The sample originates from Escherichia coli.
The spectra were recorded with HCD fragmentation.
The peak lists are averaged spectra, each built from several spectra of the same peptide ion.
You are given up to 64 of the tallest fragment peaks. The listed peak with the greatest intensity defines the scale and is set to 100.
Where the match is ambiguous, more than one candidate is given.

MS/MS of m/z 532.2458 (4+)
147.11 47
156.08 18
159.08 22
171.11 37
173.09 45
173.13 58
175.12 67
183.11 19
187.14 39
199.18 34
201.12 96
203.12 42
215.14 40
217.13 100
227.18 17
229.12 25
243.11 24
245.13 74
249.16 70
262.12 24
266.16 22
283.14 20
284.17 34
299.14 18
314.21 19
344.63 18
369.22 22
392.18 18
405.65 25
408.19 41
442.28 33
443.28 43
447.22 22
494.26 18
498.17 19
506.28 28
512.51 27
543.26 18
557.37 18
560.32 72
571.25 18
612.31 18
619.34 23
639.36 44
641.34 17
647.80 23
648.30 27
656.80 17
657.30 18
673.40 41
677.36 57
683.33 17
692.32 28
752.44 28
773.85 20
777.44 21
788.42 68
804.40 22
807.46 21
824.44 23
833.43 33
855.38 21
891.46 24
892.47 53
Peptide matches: {"ATPFYYAEDDHQQYLHK": 0.99}
PTMs: none | Formula: C98H132N24O30 | Protein match: Peptide methionine sulfoxide reductase MsrA (msrA, P0A744) | Order taken from the database: A1-T2, P3-F4, E8-Q13, Y14-L15
Peaks accounted for:
  147.11 y1
  173.09 b2
  266.16 y2-H2O
  284.17 y2
  560.32 y4
  647.80 y10-H2O++
  648.30 y10-H2O++ isotope
  656.80 y10++
  657.30 y10++ isotope
  692.32 y11++
  773.85 y12++
  855.38 y13++